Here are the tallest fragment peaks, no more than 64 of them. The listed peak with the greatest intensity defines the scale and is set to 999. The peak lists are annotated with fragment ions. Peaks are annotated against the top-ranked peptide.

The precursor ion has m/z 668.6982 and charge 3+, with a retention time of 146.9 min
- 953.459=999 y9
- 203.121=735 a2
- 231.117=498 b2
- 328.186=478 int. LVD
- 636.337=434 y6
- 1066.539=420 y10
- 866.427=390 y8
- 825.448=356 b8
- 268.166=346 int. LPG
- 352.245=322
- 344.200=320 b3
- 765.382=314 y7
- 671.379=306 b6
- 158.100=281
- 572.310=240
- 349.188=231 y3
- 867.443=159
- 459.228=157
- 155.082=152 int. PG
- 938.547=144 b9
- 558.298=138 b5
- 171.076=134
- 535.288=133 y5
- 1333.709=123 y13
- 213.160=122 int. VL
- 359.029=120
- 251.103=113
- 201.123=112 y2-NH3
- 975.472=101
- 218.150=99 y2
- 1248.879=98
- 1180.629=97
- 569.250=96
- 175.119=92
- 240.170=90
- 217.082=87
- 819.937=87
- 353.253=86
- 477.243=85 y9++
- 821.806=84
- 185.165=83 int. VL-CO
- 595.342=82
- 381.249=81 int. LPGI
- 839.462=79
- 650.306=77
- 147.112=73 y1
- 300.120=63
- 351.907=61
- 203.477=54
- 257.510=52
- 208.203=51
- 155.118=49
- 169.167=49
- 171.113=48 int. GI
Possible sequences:
1. MVLVDLPGIISTETSVMAK - 0.99
Chemical formula: C88H154N20O28S2 | Matched intensity: 70% | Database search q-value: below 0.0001 | Taxon: Mytilus edulis | Precursor neutral mass: 2003.073 Da | Residues the ladder does not order: M1-V2, V4-D5, P7-G8, S15-V16

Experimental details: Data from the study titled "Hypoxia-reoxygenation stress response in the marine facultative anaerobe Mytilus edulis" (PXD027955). This one is from Mytilus edulis. Experimental condition: material: digestive gland mitochondria; extract: phosphoprotein enrichment; treatment: hypoxia-reoxygenation (10 min anoxia, 15 min reoxygenation). Cleavage enzyme: trypsin. The instrument in this experiment was Q Exactive.